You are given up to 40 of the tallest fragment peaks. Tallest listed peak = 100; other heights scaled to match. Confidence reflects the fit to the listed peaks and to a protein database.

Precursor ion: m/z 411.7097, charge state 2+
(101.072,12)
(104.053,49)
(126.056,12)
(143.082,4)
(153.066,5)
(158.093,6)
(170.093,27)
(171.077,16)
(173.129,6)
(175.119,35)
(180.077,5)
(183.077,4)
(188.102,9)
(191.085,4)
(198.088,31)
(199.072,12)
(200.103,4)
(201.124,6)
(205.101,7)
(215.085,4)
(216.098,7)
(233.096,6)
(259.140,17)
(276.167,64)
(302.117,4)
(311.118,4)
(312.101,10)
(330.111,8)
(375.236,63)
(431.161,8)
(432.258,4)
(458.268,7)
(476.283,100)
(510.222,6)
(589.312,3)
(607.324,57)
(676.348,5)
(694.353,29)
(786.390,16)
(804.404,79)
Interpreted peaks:
| m/z | ion |
|---|---|
| 175.119 | y(1)+ |
| 276.167 | y(2)+ |
| 375.236 | y(3)+ |
| 476.283 | y(4)+ |
| 607.324 | y(5)+ |
| 694.353 | y(6)+ |
| 216.098 | b(2)+ |
| 158.093 | y(1)-NH3+ |
| 259.140 | y(2)-NH3+ |
| 458.268 | y(4)-H2O+ |
| 589.312 | y(5)-H2O+ |
| 676.348 | y(6)-H2O+ |
| 198.088 | b(2)-H2O+ |
| 199.072 | b(2)-NH3+ |
| 330.111 | b(3)-NH3+ |
| 431.161 | b(4)-NH3+ |
| 101.072 | a(1)+ |
| 188.102 | a(2)+ |
| 173.129 | internal TV-CO |
| 201.124 | internal TV |
| 205.101 | internal MT-CO |
| 215.085 | internal MT-H2O |
| 233.096 | internal MT |
| 104.053 | immonium M |
Peptide call: QSMTVTR
Match confidence: confident, 99%
PTMs: none; Chemical formula: C32H59N11O12S; Precursor error: -2.1 ppm; Bonds covered: 6 of 6; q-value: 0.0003

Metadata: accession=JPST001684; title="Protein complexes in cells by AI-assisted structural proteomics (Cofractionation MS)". Derived from Bacillus subtilis subsp. subtilis str. 168. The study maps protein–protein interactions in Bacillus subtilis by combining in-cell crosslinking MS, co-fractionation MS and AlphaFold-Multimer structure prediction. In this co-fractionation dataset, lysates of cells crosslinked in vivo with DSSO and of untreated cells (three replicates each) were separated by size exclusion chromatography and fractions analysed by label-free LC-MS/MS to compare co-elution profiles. The sample: strain: 168. The enzyme used for digestion was trypsin. MS/MS acquired on Q Exactive.